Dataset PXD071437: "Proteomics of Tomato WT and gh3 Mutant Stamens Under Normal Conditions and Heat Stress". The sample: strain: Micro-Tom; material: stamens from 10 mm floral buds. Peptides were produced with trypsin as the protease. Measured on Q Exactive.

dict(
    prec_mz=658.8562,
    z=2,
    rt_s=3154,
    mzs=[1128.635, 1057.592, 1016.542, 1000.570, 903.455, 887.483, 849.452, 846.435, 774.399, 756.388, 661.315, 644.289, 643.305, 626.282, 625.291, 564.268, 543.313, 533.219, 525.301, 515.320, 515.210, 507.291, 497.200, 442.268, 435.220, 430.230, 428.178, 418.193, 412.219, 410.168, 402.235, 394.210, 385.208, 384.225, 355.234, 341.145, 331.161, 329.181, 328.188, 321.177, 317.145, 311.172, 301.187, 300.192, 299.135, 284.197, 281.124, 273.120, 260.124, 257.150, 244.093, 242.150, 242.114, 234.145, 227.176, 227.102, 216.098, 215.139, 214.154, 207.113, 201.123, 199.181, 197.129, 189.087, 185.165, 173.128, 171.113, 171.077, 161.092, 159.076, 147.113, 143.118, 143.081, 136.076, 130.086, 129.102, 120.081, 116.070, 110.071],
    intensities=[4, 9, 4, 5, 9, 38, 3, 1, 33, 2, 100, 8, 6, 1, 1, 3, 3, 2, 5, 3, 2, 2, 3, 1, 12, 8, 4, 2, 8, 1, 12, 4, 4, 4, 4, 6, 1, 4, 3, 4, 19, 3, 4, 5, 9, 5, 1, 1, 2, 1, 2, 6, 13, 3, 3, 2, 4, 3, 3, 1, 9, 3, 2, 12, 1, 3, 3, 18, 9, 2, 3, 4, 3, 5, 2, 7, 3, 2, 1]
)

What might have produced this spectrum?
TSAGILLPENSSK, probability 99%

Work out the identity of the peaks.
129.102 -> y1-H2O | 130.086 -> y1-NH3 | 143.118 -> internal-GI-CO | 147.113 -> y1 | 159.076 -> internal-SA | 161.092 -> a2 | 171.077 -> b2-H2O | 171.113 -> internal-GI | 189.087 -> b2 | 199.181 -> internal-IL-CO | 216.098 -> internal-SAG | 227.102 -> internal-PE | 227.176 -> internal-IL | 234.145 -> y2 | 242.114 -> b3-H2O | 242.150 -> internal-AGI | 244.093 -> internal-EN | 260.124 -> b3 | 284.197 -> internal-GIL | 299.135 -> b4-H2O | 317.145 -> b4 | 321.177 -> y3 | 329.181 -> internal-SAGI | 331.161 -> y6 2+ | 341.145 -> internal-PEN | 355.234 -> internal-AGIL | 402.235 -> a5 | 412.219 -> b5-H2O | 418.193 -> y4-NH3 | 428.178 -> internal-PENS | 430.230 -> b5 | 435.220 -> y4 | 515.210 -> internal-PENSS | 515.320 -> a6 | 525.301 -> b6-H2O | 543.313 -> b6 | 564.268 -> y5 | 643.305 -> y6-H2O | 644.289 -> y6-NH3 | 661.315 -> y6 | 756.388 -> y7-H2O | 774.399 -> y7 | 887.483 -> y8 | 1000.570 -> y9 | 1057.592 -> y10 | 1128.635 -> y11